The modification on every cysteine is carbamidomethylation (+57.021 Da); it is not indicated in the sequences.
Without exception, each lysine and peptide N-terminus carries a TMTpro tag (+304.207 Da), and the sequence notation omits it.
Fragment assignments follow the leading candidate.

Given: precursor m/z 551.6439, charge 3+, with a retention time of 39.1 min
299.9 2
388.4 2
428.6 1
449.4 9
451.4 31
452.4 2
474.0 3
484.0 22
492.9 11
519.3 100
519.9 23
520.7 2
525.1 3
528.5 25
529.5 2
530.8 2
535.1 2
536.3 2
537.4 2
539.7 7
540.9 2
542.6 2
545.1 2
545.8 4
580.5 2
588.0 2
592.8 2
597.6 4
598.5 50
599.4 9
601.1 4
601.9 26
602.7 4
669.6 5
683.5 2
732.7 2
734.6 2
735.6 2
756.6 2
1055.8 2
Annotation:
451.4	y1
598.5	y2
299.9	y2 2+
669.6	y3
756.6	y4
525.1	y6 2+
734.6	b4
449.4	b5 2+
492.9	b6 2+
1055.8	b7
528.5	b7 2+
484.0	b6-H2O 2+
519.3	b7-H2O 2+
601.9	b8 2+ or y8-H2O 2+
545.8	parent-H2O 3+
452.4	y1 13C
599.4	y2 13C
Peptide call: QTAEYSAFK
Match confidence: confident, 99%
Modified residues: only the fixed ones
Precursor error: +1.9 ppm
Source protein: Outer dense fiber protein 2 (ODF2, Q5BJF6)
Protein's organism: Homo sapiens
Observed mass: 1651.910 Da
Order taken from the database: Q1-A3

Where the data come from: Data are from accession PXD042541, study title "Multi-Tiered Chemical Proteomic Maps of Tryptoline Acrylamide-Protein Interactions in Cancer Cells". Sample species: Homo sapiens. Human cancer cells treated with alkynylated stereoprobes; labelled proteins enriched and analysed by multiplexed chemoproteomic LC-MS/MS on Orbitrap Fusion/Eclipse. Sample details: strain: Ramos; material: cells. The digestion used trypsin. The experiment used CID for fragmentation. Low-resolution MS/MS; allow 0.5 m/z on fragment masses.